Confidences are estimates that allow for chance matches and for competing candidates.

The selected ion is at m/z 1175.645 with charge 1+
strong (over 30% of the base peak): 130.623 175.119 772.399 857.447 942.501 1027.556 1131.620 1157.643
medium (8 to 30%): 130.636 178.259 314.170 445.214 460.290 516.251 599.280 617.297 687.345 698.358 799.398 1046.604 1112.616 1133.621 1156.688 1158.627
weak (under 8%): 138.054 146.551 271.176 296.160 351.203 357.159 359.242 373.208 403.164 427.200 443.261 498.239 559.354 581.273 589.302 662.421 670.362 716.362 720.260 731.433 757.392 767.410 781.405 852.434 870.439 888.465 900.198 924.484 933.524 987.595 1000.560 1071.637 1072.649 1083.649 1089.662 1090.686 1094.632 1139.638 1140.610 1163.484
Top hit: EIAMATVTALR
How sure: high
Alternative assignments: none in contention
Calculated monoisotopic mass: 1174.6380 Da
Explained intensity: 37%
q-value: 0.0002
Fragment ions: y1 = 175.119; y3 = 359.242; y4 = 460.290; y5 = 559.354; y7 = 731.433; y9 = 933.524; y10 = 1046.604; b3 = 314.170; b4 = 445.214; b5 = 516.251; b6 = 617.297; b7 = 716.362; b9 = 888.465; b5-H2O = 498.239; b6-H2O = 599.280; b7-H2O = 698.358; b8-H2O = 799.398; b9-H2O = 870.439; a6 = 589.302; prec-H2O = 1157.643; prec-NH3 = 1158.627; ATVT internal = 373.208

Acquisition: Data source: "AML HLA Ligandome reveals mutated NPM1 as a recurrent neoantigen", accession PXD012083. The sample derives from Homo sapiens. A protease was not used on the sample before the peptides were measured. Precursors were fragmented using HCD.